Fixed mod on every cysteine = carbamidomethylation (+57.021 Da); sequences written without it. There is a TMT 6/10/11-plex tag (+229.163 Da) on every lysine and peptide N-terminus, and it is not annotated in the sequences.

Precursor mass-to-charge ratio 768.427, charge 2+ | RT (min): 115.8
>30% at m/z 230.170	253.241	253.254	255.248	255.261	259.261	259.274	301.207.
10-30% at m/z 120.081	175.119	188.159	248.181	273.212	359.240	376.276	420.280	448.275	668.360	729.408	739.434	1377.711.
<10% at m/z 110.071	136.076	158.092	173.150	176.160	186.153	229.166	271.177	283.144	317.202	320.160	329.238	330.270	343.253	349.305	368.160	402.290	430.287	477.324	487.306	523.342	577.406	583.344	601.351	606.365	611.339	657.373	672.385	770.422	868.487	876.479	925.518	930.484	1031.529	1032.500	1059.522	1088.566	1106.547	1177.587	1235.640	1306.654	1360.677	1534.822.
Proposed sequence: AFYGVYETK
Est. probability: 0.99
Mods: only the fixed ones
Molecular formula: C68[13C]8H112N12[15N]2O19
Theoretical neutral mass: 1534.8437 Da
Intensity explained: 33%
Cleavages seen: 7 of 8
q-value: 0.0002
Protein: Alpha-methylacyl-CoA racemase (MGAL_10B032004, A0A8B6HEJ4)
Location: 219-227
Organism: Mytilus galloprovincialis
Measured neutral mass: 1534.839 Da
Residues whose order the peaks leave open: V5-Y6
Ion assignments: immonium F 120.08, immonium Y 136.08, tag ion 230.17, a1+ 273.21, b1+ 301.21, int YGV 320.16, int FYG 368.16, y1+ 376.28, a2+ 420.28, b2+ 448.28, y2+ 477.32, a3+ 583.34, y3+ 606.37, b3+ 611.34, b4+ 668.36, y5+ 868.49, y6+ 925.52, b6+ 930.48, b7+ 1059.52, y7+ 1088.57, y8+ 1235.64

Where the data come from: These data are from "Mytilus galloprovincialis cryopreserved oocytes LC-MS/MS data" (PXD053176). The material is from Mytilus galloprovincialis. Recorded for this sample: material: oocytes; multiplexed conditions: seawater control, DMSO 1.5 M, ethylene glycol 1.5 M, each cryoprotectant with flash freezing or monitored slow freezing; fraction: 5. Protein cleavage by trypsin. MS/MS acquired on LTQ Orbitrap Elite.